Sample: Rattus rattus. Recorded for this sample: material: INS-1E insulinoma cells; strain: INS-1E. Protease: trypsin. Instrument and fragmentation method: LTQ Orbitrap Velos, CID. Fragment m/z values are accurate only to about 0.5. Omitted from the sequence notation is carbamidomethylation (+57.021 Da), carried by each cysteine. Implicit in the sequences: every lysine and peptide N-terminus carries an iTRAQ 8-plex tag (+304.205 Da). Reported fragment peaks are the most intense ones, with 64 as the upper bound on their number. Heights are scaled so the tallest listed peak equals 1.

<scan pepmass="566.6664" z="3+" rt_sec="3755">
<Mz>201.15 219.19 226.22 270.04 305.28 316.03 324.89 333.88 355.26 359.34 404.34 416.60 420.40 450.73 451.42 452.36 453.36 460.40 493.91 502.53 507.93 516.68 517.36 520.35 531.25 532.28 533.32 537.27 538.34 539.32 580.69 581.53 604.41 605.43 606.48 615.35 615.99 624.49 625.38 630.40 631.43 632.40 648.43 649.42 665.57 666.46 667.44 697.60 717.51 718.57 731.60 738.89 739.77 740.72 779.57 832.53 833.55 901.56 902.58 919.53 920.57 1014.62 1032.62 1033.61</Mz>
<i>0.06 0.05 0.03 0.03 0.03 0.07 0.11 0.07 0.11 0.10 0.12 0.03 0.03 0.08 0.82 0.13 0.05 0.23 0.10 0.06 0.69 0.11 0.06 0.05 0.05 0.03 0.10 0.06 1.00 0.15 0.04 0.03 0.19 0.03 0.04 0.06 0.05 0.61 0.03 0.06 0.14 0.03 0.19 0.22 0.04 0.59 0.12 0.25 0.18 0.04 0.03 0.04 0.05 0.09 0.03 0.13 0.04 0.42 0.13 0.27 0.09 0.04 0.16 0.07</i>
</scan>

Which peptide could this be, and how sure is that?
VEALDSLQSK
Conf.: very high, 99%

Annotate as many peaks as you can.
* 451.42 = y1+
* 226.22 = y1++
* 538.34 = y2+
* 666.46 = y3+
* 333.88 = y3++
* 779.57 = y4+
* 404.34 = b1+
* 533.32 = b2+
* 604.41 = b3+
* 717.51 = b4+
* 359.34 = b4++
* 832.53 = b5+
* 919.53 = b6+
* 460.40 = b6++
* 1032.62 = b7+
* 516.68 = b7++
* 624.49 = b9++
* 520.35 = y2-H2O+
* 649.42 = y3-NH3+
* 901.56 = b6-H2O+
* 1014.62 = b7-H2O+
* 507.93 = b7-H2O++
* 615.35 = b9-H2O++
* 452.36 = y1+ M+1
* 539.32 = y2+ M+1
* 605.43 = b3+ M+1
* 667.44 = y3+ M+1
* 718.57 = b4+ M+1
* 833.55 = b5+ M+1
* 902.58 = b6-H2O+ M+1
* 920.57 = b6+ M+1
* 1033.61 = b7+ M+1

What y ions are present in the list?
y1, y2, y3 and y4.